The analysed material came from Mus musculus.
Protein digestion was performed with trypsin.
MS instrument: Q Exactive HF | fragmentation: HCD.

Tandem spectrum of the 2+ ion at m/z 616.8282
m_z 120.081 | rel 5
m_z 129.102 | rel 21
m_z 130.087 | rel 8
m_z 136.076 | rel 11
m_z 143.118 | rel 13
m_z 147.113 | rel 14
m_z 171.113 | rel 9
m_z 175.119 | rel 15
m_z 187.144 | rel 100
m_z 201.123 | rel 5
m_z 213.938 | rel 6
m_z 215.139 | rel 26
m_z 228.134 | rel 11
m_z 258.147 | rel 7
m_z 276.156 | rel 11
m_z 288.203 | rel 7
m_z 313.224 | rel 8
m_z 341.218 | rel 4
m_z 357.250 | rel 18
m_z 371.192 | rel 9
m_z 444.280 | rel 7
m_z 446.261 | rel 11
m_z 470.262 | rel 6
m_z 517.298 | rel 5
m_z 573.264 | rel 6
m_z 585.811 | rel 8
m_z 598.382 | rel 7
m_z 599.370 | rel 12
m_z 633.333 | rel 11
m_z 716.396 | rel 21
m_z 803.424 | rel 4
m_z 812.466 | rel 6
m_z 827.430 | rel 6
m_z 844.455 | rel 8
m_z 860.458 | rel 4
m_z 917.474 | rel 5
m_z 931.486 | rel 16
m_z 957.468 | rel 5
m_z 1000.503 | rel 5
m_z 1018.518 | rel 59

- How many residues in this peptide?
  12 residues.

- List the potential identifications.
  TLSSQGNTSPLK [99%]

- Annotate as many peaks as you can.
  129.102 → y1-18
130.087 → y1-17
147.113 → y1
187.144 → a2
201.123 → internal-LS
215.139 → b2
357.250 → y3
371.192 → b4-18
444.280 → y4
716.396 → y7
827.430 → y8-17
844.455 → y8
931.486 → y9
1000.503 → y10-18
1018.518 → y10

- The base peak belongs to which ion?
  m/z 187.144 is a2: the first 2 residues (TL), charge 1+, minus CO.